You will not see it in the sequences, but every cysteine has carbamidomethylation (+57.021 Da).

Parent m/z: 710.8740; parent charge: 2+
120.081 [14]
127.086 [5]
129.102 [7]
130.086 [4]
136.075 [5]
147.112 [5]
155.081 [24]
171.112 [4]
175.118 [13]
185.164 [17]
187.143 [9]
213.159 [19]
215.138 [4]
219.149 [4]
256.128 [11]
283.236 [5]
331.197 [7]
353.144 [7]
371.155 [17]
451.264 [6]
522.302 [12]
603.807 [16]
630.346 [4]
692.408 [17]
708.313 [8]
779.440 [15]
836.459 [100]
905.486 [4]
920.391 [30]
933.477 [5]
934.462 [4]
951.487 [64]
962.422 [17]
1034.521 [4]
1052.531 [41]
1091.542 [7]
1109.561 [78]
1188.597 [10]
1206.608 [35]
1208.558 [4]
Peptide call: ITPGTN(+0.98)GSGLAYLR (0.99)
Modifications: deamidation on N6 | Formula: C62H101N17O21 | Theoretical neutral mass: 1419.7358 Da | Error: -1.7 ppm | Cleavages seen: 10 of 13 | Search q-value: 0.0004 | Taxon: Schistosoma mansoni | Stretches of unproven order: I1-T2, G9-L10, Y12-L13
Matched peaks:
836.459,y8
1109.561,y11
951.487,y9
1052.531,y10
1206.608,y12
155.081,int(PG)
692.408,y6
371.155,int(PGTN(+0.98))
603.807,y12²⁺
779.440,y7
175.118,y1
522.302,y4
256.128,int(TPG)
1188.597,y12-H2O
187.143,a2
1091.542,y11-H2O
451.264,y3
933.477,y9-H2O
127.086,int(PG-CO)
136.075,imm(Y)
215.138,b2
1034.521,y10-H2O
171.112,int(GL)
934.462,y9-NH3

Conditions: The sample derives from Schistosoma mansoni. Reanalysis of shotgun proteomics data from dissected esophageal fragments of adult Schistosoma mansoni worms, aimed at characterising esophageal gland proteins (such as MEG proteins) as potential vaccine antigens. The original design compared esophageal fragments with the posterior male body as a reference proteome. Experimental condition: material: esophageal fragment of adult worm; time: adult, 45 days after mouse infection. Digestion enzyme: trypsin. Which instrument? Q Exactive HF.